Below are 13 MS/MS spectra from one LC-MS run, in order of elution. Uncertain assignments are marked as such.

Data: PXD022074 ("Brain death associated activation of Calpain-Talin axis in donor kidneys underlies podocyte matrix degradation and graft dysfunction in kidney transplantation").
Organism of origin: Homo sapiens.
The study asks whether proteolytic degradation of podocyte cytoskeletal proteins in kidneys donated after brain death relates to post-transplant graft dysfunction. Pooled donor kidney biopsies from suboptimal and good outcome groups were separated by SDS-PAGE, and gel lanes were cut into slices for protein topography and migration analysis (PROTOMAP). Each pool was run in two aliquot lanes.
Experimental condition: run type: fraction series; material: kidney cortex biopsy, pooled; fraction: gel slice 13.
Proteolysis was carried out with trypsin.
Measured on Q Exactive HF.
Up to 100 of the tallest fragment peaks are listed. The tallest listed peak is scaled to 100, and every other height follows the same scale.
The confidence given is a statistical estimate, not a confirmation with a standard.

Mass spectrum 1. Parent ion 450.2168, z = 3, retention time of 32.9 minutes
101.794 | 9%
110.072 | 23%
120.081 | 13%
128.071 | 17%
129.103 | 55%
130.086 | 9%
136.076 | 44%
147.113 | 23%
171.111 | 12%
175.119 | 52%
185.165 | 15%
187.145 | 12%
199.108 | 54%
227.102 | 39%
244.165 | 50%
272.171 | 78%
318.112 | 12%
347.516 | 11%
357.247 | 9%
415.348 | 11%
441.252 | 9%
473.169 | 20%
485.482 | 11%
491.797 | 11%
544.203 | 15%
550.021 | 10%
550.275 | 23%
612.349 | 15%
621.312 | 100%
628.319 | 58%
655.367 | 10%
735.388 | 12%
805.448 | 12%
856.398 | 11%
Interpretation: [Delta:H(2)C(2)]-AEMDAAIASC[Carbamidomethyl]KR [probable]
Error: +0.8 ppm
Explained intensity: 36%
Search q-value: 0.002
Source protein: Methylmalonate-semialdehyde/malonate-semialdehyde dehydrogenase [acylating], mitochondrial (ALDH6A1, Q02252)
Species: Homo sapiens
Fragment assignments: 175.119: y1 | 550.275: y4 | 621.312: y5 | 227.102: b2 | 473.169: b4 | 544.203: b5 | 199.108: a2 | 318.112: int MDA

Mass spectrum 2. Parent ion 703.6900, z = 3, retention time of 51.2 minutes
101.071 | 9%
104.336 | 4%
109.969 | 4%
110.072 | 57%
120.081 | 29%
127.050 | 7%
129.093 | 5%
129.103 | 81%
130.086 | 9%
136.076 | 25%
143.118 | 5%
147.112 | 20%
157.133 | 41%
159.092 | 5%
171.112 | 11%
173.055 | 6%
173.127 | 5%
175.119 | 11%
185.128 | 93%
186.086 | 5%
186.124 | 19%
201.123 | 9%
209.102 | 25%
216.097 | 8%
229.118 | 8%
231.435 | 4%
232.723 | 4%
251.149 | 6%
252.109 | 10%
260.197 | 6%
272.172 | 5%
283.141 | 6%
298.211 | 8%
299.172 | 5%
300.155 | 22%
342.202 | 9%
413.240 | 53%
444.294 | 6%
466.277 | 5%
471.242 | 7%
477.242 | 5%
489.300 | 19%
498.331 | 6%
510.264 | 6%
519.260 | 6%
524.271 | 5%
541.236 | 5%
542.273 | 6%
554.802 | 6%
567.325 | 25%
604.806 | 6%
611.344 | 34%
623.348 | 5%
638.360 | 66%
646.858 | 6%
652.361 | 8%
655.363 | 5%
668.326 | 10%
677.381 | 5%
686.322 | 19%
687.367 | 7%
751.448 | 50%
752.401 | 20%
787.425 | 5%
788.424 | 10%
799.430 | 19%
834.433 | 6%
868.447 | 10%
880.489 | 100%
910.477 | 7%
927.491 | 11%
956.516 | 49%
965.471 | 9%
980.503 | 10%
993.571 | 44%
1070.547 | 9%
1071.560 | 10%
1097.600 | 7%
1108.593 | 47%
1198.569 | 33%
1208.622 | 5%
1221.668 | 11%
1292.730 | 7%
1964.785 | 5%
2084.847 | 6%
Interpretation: GDTNFYGKQGIQFYTQLK as its M+1 isotope [probable]
Explained intensity: 19%
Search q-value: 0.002
Source protein: Methylmalonate-semialdehyde/malonate-semialdehyde dehydrogenase [acylating], mitochondrial (ALDH6A1, Q02252)
Species: Homo sapiens
Fragment assignments: 147.112: y1 | 260.197: y2 | 489.300: y4 | 652.361: y5 | 799.430: y6 | 927.491: y7 | 1097.600: y9 | 677.381: y11++ | 787.425: y13++ | 173.055: b2 | 129.103: y1-H2O | 130.086: y1-NH3 | 910.477: y7-NH3 | 1208.622: y10-NH3 | 101.071: immonium Q | 120.081: immonium F | 136.076: immonium Y

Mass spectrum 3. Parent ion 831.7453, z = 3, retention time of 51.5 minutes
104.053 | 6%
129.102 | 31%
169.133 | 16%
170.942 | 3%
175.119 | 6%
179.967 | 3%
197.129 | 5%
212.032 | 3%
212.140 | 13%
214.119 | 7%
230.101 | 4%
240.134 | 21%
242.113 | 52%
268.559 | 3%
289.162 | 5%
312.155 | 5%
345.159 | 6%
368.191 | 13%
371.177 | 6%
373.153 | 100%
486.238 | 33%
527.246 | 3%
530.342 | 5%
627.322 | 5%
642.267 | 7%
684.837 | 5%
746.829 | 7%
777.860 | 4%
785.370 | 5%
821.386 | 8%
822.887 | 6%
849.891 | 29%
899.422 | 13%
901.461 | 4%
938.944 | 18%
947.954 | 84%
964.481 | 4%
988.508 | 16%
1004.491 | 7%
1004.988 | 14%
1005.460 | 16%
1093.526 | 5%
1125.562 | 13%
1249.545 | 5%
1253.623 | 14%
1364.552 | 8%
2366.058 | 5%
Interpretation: [Formyl]-NVMLLPVGSADDGAHSQNEKLNR [probable]
Error: +2.5 ppm
Explained intensity: 73%
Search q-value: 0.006
Source protein: Cytosolic non-specific dipeptidase (CNDP2, Q96KP4)
Species: Homo sapiens
Fragment assignments: 175.119: y1 | 289.162: y2 | 530.342: y4 | 988.508: y8 | 1253.623: y11 | 627.322: y11++ | 684.837: y12++ | 777.860: y14++ | 821.386: y15++ | 849.891: y16++ | 899.422: y17++ | 947.954: y18++ | 1004.491: y19++ | 242.113: b2 | 373.153: b3 | 486.238: b4 | 1125.562: b11 | 938.944: y18-H2O++ | 214.119: a2 | 345.159: a3 | 169.133: int PV-CO | 197.129: int PV | 527.246: int PVGSAD | 104.053: immonium M | 1004.988: y19++ isotope

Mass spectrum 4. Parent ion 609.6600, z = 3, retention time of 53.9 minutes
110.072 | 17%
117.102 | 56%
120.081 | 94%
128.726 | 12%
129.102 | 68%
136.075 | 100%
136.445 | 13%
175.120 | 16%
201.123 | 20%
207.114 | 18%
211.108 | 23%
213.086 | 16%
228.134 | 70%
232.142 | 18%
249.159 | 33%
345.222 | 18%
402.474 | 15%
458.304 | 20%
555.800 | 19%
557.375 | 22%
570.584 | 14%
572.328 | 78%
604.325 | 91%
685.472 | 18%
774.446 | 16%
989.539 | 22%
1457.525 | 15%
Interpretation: VQLYDPDYM[Oxidation]KVILGR as its M+1 isotope [secure]
Explained intensity: 55%
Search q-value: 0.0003
Fragment assignments: 175.120: y1 | 232.142: y2 | 345.222: y3 | 458.304: y4 | 557.375: y5 | 685.472: y6 | 555.800: y9++ | 604.325: y10++ | 228.134: b2 | 572.328: y10-CH4SO++ | 211.108: b2-NH3 | 213.086: int DP | 136.075: immonium Y

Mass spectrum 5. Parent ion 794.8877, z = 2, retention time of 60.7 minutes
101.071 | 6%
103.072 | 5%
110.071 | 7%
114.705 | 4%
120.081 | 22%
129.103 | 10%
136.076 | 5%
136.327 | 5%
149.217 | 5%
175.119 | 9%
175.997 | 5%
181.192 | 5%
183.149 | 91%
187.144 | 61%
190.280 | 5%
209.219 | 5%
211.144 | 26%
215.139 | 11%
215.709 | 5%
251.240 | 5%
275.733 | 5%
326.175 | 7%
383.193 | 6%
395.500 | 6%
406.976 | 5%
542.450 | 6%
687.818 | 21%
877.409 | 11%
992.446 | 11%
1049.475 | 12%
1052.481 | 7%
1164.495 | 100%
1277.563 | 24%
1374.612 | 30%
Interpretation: TIPIDGD[Carbamidomethyl]FFSYTR [outside chance]
Fragment assignments: 175.119: y1 | 992.446: y7 | 1049.475: y8 | 1164.495: y9 | 1277.563: y10 | 1374.612: y11 | 687.818: y11++ | 215.139: b2 | 187.144: a2 | 183.149: int IP-CO | 211.144: int IP | 383.193: int PIDG | 120.081: immonium F | 136.076: immonium Y

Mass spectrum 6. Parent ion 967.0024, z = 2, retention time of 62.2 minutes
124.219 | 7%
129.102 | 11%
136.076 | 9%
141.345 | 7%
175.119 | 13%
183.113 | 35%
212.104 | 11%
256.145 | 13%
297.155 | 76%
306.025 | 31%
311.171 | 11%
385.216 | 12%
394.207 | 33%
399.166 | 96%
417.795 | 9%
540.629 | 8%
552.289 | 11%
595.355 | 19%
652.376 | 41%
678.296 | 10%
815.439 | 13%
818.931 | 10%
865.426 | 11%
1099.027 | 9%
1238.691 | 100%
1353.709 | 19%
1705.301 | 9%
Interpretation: [Delta:H(2)C(2)]-VGNPWDPNVLYGPLHTK [probable]
Error: +0.4 ppm
Explained intensity: 78%
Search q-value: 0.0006
Source protein: Alpha-aminoadipic semialdehyde dehydrogenase (ALDH7A1, P49419)
Species: Homo sapiens
Fragment assignments: 385.216: y3 | 595.355: y5 | 652.376: y6 | 815.439: y7 | 1238.691: y11 | 1353.709: y12 | 818.931: y14++ | 183.113: b2 | 297.155: b3 | 394.207: b4 | 129.102: y1-H2O | 212.104: int NP | 311.171: int PNV | 399.166: int PWD | 136.076: immonium Y

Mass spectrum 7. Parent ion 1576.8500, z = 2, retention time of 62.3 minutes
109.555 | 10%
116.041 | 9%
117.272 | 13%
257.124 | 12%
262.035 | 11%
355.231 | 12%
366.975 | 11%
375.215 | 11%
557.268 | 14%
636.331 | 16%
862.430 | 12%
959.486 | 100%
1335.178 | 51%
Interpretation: LIQQPQNASMFVNRPALGILPPENFVEK as its M+2 isotope [uncertain]; else LIQQPQNASMFVN[Deamidated]RPALGILPPENFVEK as its M+1 isotope [outside chance]; else LIQQPQN[Deamidated]ASMFVNRPALGILPPENFVEK as its M+1 isotope [outside chance]
Fragment assignments for the leading candidate: 636.331: y5 | 862.430: y7 | 959.486: y8 | 355.231: b3 | 257.124: int QQ

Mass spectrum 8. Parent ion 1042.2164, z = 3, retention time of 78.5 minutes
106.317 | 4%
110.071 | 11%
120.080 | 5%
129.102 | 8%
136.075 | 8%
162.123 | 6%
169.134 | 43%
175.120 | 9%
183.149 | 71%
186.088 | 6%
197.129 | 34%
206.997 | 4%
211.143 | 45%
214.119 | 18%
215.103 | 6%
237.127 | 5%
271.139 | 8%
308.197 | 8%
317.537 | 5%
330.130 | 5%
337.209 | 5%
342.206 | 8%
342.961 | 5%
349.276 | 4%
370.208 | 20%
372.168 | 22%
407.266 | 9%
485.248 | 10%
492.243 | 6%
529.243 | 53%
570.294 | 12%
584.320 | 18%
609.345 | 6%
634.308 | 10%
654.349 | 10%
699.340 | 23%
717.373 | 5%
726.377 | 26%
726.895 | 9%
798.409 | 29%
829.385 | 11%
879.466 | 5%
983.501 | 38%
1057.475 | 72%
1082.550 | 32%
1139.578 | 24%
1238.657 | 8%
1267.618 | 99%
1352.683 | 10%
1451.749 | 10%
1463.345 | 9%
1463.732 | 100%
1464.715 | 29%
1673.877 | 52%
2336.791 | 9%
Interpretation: YAHLVDVGQVGVNVPIPVPLPMFS[Formyl]FTGSR [outside chance]; else YAHLVDVGQVGVNVPIPVPLPMFSFTGS[Formyl]R [outside chance]; else YAHLVDVGQVGVNVPIPVPLPMFSFT[Formyl]GSR [outside chance]
Source protein: Methylmalonate-semialdehyde/malonate-semialdehyde dehydrogenase [acylating], mitochondrial (ALDH6A1, Q02252)
Species: Homo sapiens
Fragment assignments for the leading candidate: 175.120: y1 | 829.385: y7 | 1057.475: y9 | 529.243: y9++ | 1267.618: y11 | 634.308: y11++ | 1463.732: y13 | 1673.877: y15 | 372.168: b3 | 485.248: b4 | 584.320: b5 | 699.340: b6 | 798.409: b7 | 983.501: b9 | 492.243: b9++ | 1082.550: b10 | 1139.578: b11 | 570.294: b11++ | 1238.657: b12 | 1352.683: b13 | 1451.749: b14 | 726.377: b14++ | 717.373: b14-H2O++ | 169.134: int VP-CO | 183.149: int PI-CO | 186.088: int GQ | 197.129: int VP | 211.143: int PI | 214.119: int VN | 215.103: int VD | 271.139: int GVN | 308.197: int PIP | 370.208: int VGVN | 407.266: int VPIP | 110.071: immonium H | 120.080: immonium F | 136.075: immonium Y

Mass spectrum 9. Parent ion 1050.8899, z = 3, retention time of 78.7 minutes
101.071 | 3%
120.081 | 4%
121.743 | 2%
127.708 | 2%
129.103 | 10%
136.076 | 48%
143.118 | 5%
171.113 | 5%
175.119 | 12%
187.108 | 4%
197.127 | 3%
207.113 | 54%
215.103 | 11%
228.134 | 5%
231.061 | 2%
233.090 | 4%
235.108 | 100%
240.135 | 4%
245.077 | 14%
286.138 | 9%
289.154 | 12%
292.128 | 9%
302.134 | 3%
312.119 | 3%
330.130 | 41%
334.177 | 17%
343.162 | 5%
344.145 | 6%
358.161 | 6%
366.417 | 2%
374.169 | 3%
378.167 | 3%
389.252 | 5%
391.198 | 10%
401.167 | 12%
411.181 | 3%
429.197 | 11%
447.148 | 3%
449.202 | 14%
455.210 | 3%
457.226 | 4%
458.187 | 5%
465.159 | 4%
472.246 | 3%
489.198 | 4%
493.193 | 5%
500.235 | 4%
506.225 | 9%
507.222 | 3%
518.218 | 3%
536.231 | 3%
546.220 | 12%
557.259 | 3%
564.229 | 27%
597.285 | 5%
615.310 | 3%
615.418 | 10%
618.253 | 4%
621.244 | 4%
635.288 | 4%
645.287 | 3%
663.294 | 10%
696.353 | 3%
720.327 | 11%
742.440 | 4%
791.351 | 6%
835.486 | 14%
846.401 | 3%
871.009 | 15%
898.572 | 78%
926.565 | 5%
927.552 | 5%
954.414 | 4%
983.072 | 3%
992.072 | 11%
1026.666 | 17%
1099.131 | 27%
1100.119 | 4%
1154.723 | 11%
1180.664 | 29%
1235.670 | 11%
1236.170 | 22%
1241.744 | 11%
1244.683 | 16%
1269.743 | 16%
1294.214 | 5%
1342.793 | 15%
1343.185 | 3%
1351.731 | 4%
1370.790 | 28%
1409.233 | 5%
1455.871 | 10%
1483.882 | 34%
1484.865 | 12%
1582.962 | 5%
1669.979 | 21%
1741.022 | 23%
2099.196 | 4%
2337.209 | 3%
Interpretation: YAVDDVQYVDEIASVLTS[Formyl]QKPSVLLTLR [favoured]; else YAVDDVQYVDEIASVLT[Formyl]SQKPSVLLTLR [outside chance]
Source protein: Xaa-Pro dipeptidase (PEPD, P12955)
Species: Homo sapiens
Fragment assignments for the leading candidate: 175.119: y1 | 389.252: y3 | 615.418: y5 | 898.572: y8 | 1026.666: y9 | 1154.723: y10 | 1269.743: y11 | 1370.790: y12 | 1483.882: y13 | 742.440: y13++ | 1582.962: y14 | 1669.979: y15 | 835.486: y15++ | 1741.022: y16 | 871.009: y16++ | 927.552: y17++ | 992.072: y18++ | 1099.131: y20++ | 1180.664: y21++ | 1244.683: y22++ | 1294.214: y23++ | 1351.731: y24++ | 1409.233: y25++ | 235.108: b2 | 334.177: b3 | 449.202: b4 | 564.229: b5 | 663.294: b6 | 791.351: b7 | 954.414: b8 | 983.072: y18-H2O++ | 1235.670: y22-H2O++ | 1236.170: y22-NH3++ | 546.220: b5-H2O | 645.287: b6-H2O | 207.113: a2 | 536.231: a5 | 143.118: int AV-CO | 171.113: int AV | 187.108: int SV | 215.103: int VD | 228.134: int VQ | 231.061: int DD | 245.077: int DE | 286.138: int AVD | 292.128: int QY | 330.130: int VDD | 343.162: int DVQ | 344.145: int VDE | 358.161: int DEI | 378.167: int YVD | 391.198: int VQY | 401.167: int AVDD | 429.197: int VDDV | 457.226: int VDEI | 458.187: int DDVQ | 506.225: int DVQY | 101.071: immonium Q | 136.076: immonium Y

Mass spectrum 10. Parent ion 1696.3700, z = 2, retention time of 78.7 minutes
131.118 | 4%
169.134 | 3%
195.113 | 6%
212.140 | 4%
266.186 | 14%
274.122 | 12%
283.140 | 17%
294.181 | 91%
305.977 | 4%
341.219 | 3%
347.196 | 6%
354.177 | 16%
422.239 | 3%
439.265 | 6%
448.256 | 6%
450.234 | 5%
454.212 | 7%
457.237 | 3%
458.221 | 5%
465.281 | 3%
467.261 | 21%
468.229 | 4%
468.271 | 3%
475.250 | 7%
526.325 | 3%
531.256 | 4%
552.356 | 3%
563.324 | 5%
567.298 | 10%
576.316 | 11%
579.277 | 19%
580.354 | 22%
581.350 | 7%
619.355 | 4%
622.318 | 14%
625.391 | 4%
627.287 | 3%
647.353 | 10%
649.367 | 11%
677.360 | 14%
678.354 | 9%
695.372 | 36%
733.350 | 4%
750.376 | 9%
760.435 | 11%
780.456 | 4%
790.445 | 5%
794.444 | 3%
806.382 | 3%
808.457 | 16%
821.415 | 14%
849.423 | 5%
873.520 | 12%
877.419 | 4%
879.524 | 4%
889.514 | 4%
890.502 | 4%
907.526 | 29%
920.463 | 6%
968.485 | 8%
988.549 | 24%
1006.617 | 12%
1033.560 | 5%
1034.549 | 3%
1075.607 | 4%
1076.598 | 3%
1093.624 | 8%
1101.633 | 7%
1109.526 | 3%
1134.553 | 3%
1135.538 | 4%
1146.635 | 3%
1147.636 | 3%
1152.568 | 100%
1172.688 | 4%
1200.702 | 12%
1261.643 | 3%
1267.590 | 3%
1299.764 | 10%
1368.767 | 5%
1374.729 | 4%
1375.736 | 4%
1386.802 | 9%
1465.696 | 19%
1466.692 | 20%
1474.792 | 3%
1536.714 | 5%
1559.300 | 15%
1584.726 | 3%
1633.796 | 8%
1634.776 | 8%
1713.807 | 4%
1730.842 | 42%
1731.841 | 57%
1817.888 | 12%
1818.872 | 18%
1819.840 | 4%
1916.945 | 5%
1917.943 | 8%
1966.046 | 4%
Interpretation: LC[Carbamidomethyl]PPVPGQALLDLVVSPPAPTDPSFAQFQAEK as its M+2 isotope [secure]
Explained intensity: 58%
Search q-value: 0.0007
Source protein: Alanine aminotransferase 1 (GPT, P24298)
Species: Homo sapiens
Fragment assignments: 347.196: y3 | 475.250: y4 | 622.318: y5 | 750.376: y6 | 821.415: y7 | 968.485: y8 | 1152.568: y10 | 1267.590: y11 | 1465.696: y13 | 1536.714: y14 | 1633.796: y15 | 1730.842: y16 | 1817.888: y17 | 1916.945: y18 | 274.122: b2 | 468.229: b4 | 567.298: b5 | 849.423: b8 | 920.463: b9 | 1033.560: b10 | 1146.635: b11 | 1261.643: b12 | 1374.729: b13 | 457.237: y4-H2O | 458.221: y4-NH3 | 733.350: y6-NH3 | 1134.553: y10-H2O | 1135.538: y10-NH3 | 1713.807: y16-NH3 | 283.140: int PGQ | 294.181: int PPV | 354.177: int PGQA | 448.256: int PPVPG | 454.212: int C[Carbamidomethyl]PPV | 467.261: int PGQAL | 531.256: int PSFAQ | 576.316: int PPVPGQ | 579.277: int PPAPTD | 1147.636: b11 isotope | 1375.736: b13 isotope | 1466.692: y13 isotope | 1731.841: y16 isotope | 1917.943: y18 isotope

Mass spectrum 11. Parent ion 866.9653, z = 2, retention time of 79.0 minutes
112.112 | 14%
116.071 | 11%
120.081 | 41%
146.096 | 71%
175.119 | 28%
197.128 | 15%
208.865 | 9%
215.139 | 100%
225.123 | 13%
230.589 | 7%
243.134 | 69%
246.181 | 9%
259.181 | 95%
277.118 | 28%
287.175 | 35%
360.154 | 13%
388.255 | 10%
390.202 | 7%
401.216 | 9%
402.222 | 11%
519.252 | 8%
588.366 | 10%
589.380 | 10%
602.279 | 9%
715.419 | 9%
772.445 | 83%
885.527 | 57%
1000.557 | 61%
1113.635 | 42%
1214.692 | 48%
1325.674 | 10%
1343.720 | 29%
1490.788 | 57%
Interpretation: [Acetyl]-TVFETLDIGWQLLR [favoured]
Fragment assignments: 175.119: y1 | 715.419: y5 | 772.445: y6 | 885.527: y7 | 1000.557: y8 | 1113.635: y9 | 1214.692: y10 | 1343.720: y11 | 1490.788: y12 | 243.134: b2 | 390.202: b3 | 519.252: b4 | 225.123: b2-H2O | 602.279: b5-H2O | 116.071: a1 | 215.139: a2 | 277.118: int FE | 120.081: immonium F

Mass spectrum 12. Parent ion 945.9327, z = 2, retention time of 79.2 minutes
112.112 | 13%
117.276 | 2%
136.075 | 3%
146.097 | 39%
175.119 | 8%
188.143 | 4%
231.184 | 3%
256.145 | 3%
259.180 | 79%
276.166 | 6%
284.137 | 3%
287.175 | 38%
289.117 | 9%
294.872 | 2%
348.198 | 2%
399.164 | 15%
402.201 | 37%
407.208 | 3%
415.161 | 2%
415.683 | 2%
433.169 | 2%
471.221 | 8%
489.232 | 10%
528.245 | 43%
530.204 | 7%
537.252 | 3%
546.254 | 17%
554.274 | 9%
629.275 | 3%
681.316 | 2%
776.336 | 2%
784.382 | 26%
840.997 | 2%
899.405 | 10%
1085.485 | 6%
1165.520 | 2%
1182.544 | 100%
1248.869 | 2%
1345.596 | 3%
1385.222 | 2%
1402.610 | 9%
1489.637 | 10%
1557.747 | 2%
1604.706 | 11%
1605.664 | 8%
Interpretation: [Delta:H(2)C(2)]-IFDSGYPWDMVFMTR [probable]
Error: +1.5 ppm
Explained intensity: 85%
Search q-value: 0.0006
Source protein: Flavin-containing monooxygenase 1 (FMO1, Q01740)
Species: Homo sapiens
Fragment assignments: 175.119: y1 | 276.166: y2 | 407.208: y3 | 554.274: y4 | 784.382: y6 | 899.405: y7 | 1085.485: y8 | 1182.544: y9 | 1345.596: y10 | 1402.610: y11 | 1489.637: y12 | 1604.706: y13 | 287.175: b2 | 402.201: b3 | 489.232: b4 | 546.254: b5 | 537.252: y4-NH3 | 1165.520: y9-NH3 | 471.221: b4-H2O | 528.245: b5-H2O | 112.112: a1 | 259.180: a2 | 256.145: int PW-CO | 284.137: int PW | 399.164: int PWD | 530.204: int PWDM | 629.275: int PWDMV | 136.075: immonium Y

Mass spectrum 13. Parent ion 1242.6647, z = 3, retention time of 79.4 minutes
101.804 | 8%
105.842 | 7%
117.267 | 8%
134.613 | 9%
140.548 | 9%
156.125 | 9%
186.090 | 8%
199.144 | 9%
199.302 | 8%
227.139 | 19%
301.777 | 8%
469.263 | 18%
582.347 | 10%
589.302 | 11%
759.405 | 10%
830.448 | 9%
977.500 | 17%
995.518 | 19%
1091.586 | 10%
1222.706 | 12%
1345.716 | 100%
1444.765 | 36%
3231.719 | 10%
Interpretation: [Delta:H(2)C(2)]-SLLELGGNNAIIAFEDADLSLVVPSALFAAVGTAGQR [uncertain]
Fragment assignments: 589.302: y6 | 759.405: y8 | 830.448: y9 | 977.500: y10 | 1345.716: y14 | 1444.765: y15 | 227.139: b2 | 469.263: b4 | 582.347: b5 | 995.518: b10 | 1091.586: b11-NH3 | 199.144: a2